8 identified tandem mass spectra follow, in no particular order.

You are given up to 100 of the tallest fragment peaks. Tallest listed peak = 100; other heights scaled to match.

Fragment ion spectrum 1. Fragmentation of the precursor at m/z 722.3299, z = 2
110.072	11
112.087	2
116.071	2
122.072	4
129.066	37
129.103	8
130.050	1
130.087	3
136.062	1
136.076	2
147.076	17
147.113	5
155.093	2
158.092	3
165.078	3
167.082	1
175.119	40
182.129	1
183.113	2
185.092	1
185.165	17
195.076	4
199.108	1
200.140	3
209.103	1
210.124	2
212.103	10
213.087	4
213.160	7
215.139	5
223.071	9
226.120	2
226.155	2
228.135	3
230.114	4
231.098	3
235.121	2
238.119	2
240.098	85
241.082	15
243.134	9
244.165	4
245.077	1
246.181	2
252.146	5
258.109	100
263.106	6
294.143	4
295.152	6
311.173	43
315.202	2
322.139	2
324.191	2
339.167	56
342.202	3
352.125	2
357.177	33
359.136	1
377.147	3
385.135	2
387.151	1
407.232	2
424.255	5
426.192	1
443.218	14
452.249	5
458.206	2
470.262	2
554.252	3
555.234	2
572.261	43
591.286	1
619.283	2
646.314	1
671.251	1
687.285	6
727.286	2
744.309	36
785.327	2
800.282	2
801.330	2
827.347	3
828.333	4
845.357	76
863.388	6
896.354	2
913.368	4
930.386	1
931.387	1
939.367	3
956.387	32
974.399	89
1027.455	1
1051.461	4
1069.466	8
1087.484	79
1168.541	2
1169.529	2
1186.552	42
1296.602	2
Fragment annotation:
175.12	y1
443.22	y3
572.26	y4
687.29	y5
744.31	y6
845.36	y7
974.40	y8
1087.48	y9
1186.55	y10
258.11	b2
357.18	b3
470.26	b4
158.09	y1-NH3
295.15	y2-NH3
426.19	y3-NH3
554.25	y4-H2O
555.23	y4-NH3
727.29	y6-NH3
827.35	y7-H2O
828.33	y7-NH3
956.39	y8-H2O
1069.47	y9-H2O
1168.54	y10-H2O
1169.53	y10-NH3
1296.60	y11-H2O
240.10	b2-H2O
241.08	b2-NH3
339.17	b3-H2O
452.25	b4-H2O
230.11	a2
185.17	internal VI-CO
200.14	internal QV-CO
213.09	internal ET-H2O
213.16	internal VI
215.14	internal IE-CO
228.14	internal QV
231.10	internal ET
243.13	internal IE
245.08	internal DE
324.19	internal VIE-H2O
342.20	internal VIE
110.07	immonium H
112.09	immonium R-NH3
Call: EQVIETGDEMHR
Match confidence: high, 99%
Runners-up: nothing close
Modified residues: none
Organism: Spodoptera frugiperda

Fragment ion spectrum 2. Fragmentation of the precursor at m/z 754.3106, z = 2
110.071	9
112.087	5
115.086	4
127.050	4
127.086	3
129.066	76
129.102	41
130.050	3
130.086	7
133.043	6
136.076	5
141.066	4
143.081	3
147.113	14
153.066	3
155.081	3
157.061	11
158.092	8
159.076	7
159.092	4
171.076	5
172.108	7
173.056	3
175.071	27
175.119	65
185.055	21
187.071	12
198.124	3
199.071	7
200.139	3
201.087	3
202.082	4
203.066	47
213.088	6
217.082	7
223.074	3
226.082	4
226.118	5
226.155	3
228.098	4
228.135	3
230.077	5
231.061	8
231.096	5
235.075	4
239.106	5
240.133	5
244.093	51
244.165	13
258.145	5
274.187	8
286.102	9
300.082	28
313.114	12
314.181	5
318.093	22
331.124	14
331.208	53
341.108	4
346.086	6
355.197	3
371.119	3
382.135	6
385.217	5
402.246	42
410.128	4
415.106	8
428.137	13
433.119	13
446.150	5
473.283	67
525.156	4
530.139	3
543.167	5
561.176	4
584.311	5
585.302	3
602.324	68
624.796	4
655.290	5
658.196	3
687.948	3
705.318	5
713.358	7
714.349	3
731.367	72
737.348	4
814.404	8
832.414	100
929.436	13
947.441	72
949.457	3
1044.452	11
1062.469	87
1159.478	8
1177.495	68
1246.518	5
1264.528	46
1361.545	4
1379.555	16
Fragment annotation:
175.12	y1
274.19	y2
331.21	y3
402.25	y4
473.28	y5
602.32	y6
731.37	y7
832.41	y8
947.44	y9
1062.47	y10
1177.50	y11
1264.53	y12
1379.56	y13
129.07	b2
244.09	b3
331.12	b4
446.15	b5
561.18	b6
158.09	y1-NH3
314.18	y3-NH3
385.22	y4-NH3
584.31	y6-H2O
585.30	y6-NH3
713.36	y7-H2O
814.40	y8-H2O
929.44	y9-H2O
1044.45	y10-H2O
1159.48	y11-H2O
1246.52	y12-H2O
1361.55	y13-H2O
226.08	b3-H2O
313.11	b4-H2O
428.14	b5-H2O
543.17	b6-H2O
658.20	b7-H2O
115.09	internal AA-CO
143.08	internal AA
159.08	internal AD-CO
175.07	internal DS-CO
185.06	internal DS-H2O
187.07	internal AD
199.07	internal DT-H2O
201.09	internal EA
203.07	internal DS
213.09	internal TE-H2O
217.08	internal DT
228.14	internal AGV
231.06	internal DD
231.10	internal TE
300.08	internal DSD-H2O
318.09	internal DSD
346.09	internal DDD
433.12	internal DSDD
112.09	immonium R-NH3
Call: GADSDDDTEEAAGVR
Match confidence: high, 99%
Runners-up: nothing close
Modified residues: none

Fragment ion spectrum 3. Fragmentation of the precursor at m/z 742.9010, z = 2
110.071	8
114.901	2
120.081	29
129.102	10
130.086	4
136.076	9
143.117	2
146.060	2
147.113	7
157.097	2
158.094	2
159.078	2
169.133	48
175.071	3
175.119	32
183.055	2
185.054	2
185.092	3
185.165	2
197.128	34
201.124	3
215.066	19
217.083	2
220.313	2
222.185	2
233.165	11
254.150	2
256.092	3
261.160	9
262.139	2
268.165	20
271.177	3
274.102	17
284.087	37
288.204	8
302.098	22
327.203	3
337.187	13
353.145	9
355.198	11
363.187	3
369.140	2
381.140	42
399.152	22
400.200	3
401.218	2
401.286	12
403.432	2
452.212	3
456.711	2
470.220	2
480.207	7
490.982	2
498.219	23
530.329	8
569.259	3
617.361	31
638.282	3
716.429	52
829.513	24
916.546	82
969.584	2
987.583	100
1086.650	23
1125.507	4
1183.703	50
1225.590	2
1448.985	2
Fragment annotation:
175.12	y1
288.20	y2
401.29	y3
530.33	y4
617.36	y5
716.43	y6
829.51	y7
916.55	y8
987.58	y9
1086.65	y10
1183.70	y11
215.07	b2
302.10	b3
399.15	b4
498.22	b5
569.26	b6
158.09	y1-NH3
271.18	y2-NH3
284.09	b3-H2O
381.14	b4-H2O
480.21	b5-H2O
638.28	b7-H2O
274.10	a3
157.10	internal SP-CO
169.13	internal PV-CO
185.09	internal SP
197.13	internal PV
201.12	internal SI
217.08	internal SE
268.17	internal PVA
355.20	internal SPVA
Call: [+42.0106]-GDSPVASIVSEILR
Match confidence: high, 99%
Runners-up: nothing close
Modified residues: acetylation on the N-terminus
Organism: Spodoptera frugiperda

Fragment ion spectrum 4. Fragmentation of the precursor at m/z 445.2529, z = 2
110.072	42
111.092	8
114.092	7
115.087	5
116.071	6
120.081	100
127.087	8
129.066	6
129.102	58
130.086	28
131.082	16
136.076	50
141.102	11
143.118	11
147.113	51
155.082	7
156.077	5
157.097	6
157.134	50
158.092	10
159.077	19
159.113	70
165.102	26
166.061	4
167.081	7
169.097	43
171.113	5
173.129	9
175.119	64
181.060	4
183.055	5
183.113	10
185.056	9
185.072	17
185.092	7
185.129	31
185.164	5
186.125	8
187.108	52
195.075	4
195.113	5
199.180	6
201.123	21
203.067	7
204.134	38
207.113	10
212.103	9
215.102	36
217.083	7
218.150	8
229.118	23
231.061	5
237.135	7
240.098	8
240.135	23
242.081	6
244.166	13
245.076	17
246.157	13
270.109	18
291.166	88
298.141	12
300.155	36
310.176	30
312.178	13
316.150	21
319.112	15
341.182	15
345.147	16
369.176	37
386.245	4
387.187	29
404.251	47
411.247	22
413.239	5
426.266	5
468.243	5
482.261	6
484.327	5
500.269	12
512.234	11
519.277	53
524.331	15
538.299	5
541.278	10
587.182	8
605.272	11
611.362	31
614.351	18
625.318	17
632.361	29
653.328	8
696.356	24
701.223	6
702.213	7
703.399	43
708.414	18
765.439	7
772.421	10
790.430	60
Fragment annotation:
147.11	y1
204.13	y2
291.17	y3
404.25	y4
519.28	y5
632.36	y6
703.40	y7
790.43	y8
187.11	b2
129.10	y1-H2O
130.09	y1-NH3
186.13	y2-H2O
614.35	y6-H2O
772.42	y8-H2O
169.10	b2-H2O
240.14	b3-H2O
468.24	b5-H2O
159.11	a2
298.14	internal DLS-H2O
300.16	internal AID
316.15	internal DLS
387.19	internal SAID
413.24	internal AIDL
Call: VSAIDLSGK
Match confidence: high, 99%
Runners-up: nothing close
Modified residues: none

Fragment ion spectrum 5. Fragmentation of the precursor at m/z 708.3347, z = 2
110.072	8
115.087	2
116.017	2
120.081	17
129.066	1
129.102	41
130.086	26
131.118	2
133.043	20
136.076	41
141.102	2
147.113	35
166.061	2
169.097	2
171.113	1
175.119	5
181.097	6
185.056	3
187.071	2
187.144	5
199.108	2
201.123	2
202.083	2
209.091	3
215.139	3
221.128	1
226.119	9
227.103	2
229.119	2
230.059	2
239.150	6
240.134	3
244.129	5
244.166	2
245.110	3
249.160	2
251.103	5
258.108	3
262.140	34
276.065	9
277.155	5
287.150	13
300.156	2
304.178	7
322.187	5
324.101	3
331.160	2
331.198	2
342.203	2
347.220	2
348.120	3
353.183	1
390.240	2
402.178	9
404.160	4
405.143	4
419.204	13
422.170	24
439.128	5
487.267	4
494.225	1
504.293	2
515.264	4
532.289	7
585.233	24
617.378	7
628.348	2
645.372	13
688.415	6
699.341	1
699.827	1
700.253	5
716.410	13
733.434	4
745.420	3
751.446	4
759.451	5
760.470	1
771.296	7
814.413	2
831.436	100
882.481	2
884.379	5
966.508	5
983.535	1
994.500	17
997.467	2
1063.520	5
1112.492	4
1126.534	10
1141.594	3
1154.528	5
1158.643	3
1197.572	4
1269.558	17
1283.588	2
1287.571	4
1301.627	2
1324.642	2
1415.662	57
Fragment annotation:
147.11	y1
262.14	y2
422.17	y3
585.23	y4
771.30	y6
884.38	y7
997.47	y8
1112.49	y9
304.18	b2
419.20	b3
532.29	b4
645.37	b5
716.41	b6
831.44	b7
994.50	b8
1154.53	b9
1269.56	b10
129.10	y1-H2O
130.09	y1-NH3
244.13	y2-H2O
404.16	y3-H2O
405.14	y3-NH3
287.15	b2-NH3
402.18	b3-NH3
515.26	b4-NH3
628.35	b5-NH3
814.41	b7-NH3
504.29	a4
617.38	a5
688.42	a6
966.51	a8
1126.53	a9
699.83	precursor-NH3++
1415.66	precursor
187.07	internal AD
201.12	internal DI-CO
229.12	internal DI
276.07	internal C[+57.0215]D
300.16	internal LAD
324.10	internal YC[+57.0215]
342.20	internal DIL
439.13	internal DYC[+57.0215]
120.08	immonium F
133.04	immonium C(cam)
136.08	immonium Y
Call: FRDILADYC[+57.0215]DK
Match confidence: high, 99%
Runners-up: nothing close
Modified residues: carbamidomethylation on C9

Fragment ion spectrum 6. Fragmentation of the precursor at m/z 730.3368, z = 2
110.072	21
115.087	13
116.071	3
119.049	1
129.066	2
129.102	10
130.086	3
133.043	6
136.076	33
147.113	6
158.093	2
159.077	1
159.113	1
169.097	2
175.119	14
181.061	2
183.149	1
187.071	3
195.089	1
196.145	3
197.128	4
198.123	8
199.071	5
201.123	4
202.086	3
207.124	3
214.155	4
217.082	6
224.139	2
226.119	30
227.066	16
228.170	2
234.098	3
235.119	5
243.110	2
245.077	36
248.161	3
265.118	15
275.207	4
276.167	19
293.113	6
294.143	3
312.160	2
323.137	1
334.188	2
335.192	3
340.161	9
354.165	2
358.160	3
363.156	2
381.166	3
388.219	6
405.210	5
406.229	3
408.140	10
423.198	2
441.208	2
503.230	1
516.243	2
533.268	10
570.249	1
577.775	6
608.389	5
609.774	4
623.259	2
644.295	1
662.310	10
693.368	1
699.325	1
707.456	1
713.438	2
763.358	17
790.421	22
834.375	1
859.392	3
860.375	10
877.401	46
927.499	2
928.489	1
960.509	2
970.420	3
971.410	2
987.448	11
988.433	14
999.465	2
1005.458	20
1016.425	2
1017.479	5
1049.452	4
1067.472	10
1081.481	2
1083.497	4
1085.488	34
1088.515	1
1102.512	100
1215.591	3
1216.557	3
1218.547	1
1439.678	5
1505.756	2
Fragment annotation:
175.12	y1
276.17	y2
405.21	y3
533.27	y4
662.31	y5
763.36	y6
877.40	y7
1005.46	y8
503.23	y8++
1102.51	y9
1215.59	y10
245.08	b2
358.16	b3
158.09	y1-NH3
516.24	y4-NH3
644.30	y5-H2O
859.39	y7-H2O
860.38	y7-NH3
987.45	y8-H2O
988.43	y8-NH3
1085.49	y9-NH3
227.07	b2-H2O
217.08	a2
198.12	internal PQ-CO
226.12	internal PQ
243.11	internal QN
340.16	internal PQN
441.21	internal PQNT
570.25	internal PQNTE
Call: EDLPQNTEQETR
Match confidence: high, 99%
Runners-up: nothing close
Modified residues: none

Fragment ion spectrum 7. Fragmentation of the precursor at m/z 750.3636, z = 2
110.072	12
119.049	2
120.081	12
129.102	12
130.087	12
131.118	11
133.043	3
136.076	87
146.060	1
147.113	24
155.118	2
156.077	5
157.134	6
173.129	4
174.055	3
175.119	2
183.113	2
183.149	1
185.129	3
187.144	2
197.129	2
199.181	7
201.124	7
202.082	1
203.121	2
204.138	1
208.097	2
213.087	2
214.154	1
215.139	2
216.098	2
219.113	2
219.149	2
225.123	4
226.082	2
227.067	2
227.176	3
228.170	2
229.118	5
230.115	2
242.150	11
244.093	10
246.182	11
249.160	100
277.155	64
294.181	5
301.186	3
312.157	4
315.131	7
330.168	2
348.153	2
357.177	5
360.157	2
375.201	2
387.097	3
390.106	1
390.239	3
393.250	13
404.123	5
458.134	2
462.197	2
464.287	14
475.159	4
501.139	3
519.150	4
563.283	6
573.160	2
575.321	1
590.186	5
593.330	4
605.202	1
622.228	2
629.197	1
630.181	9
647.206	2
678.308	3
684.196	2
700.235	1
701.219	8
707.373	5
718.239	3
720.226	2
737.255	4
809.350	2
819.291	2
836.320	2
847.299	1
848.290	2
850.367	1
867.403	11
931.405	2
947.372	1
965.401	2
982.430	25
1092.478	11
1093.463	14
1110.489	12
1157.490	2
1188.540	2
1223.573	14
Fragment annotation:
147.11	y1
246.18	y2
393.25	y3
464.29	y4
593.33	y5
707.37	y6
867.40	y7
982.43	y8
1110.49	y9
1223.57	y10
277.16	b2
390.24	b3
129.10	y1-H2O
130.09	y1-NH3
228.17	y2-H2O
575.32	y5-H2O
965.40	y8-NH3
1092.48	y9-H2O
1093.46	y9-NH3
249.16	a2
199.18	internal LL-CO
214.15	internal LQ-CO
216.10	internal QD-CO
219.11	internal AF
227.18	internal LL
242.15	internal LQ
244.09	internal QD
315.13	internal NEA
348.15	internal EAF
357.18	internal LQD
390.11	internal DC[+57.0215]N
404.12	internal QDC[+57.0215]
462.20	internal NEAF
475.16	internal C[+57.0215]NEA
519.15	internal DC[+57.0215]NE
120.08	immonium F
133.04	immonium C(cam)
136.08	immonium Y
Call: YLLQDC[+57.0215]NEAFVK
Match confidence: high, 99%
Runners-up: nothing close
Modified residues: carbamidomethylation on C6

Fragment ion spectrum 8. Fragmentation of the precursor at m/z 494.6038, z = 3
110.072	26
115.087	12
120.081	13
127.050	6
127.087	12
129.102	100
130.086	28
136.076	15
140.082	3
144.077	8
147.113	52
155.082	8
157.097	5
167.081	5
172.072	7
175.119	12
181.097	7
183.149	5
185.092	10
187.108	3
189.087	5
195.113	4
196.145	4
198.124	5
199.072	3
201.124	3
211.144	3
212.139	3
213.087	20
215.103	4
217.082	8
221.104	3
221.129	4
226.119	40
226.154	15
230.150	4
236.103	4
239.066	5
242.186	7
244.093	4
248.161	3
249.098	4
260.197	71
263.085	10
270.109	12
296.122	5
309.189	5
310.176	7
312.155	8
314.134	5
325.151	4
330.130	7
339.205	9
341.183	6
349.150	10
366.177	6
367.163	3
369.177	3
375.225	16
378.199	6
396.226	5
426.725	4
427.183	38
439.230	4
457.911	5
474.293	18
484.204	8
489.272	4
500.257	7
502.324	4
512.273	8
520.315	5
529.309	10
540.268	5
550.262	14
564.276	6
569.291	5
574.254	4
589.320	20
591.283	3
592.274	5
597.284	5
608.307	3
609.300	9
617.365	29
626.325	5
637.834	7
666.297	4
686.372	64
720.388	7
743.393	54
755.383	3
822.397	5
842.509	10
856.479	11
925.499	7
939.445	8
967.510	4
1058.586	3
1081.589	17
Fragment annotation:
147.11	y1
260.20	y2
375.23	y3
474.29	y4
589.32	y5
686.37	y6
743.39	y7
856.48	y8
1081.59	y10
172.07	b2
626.33	b6
129.10	y1-H2O
130.09	y1-NH3
242.19	y2-H2O
967.51	y9-NH3
609.30	b6-NH3
144.08	a2
270.11	internal GPD
312.16	internal PDV
330.13	internal DVD
339.21	internal PQL
369.18	internal GPDV
396.23	internal PQLG
427.18	internal PDVD
540.27	internal PDVDL
608.31	internal PQLGPD
Call: NGTKPQLGPDVDLK
Match confidence: high, 99%
Runners-up: nothing close
Modified residues: none
Organism: Spodoptera frugiperda

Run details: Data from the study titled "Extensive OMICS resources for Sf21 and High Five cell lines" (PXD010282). Organisms in this study: Spodoptera frugiperda and Trichoplusia ni. Cleavage enzyme: trypsin. Charge deconvolution was applied to those fragments whose charge was readable.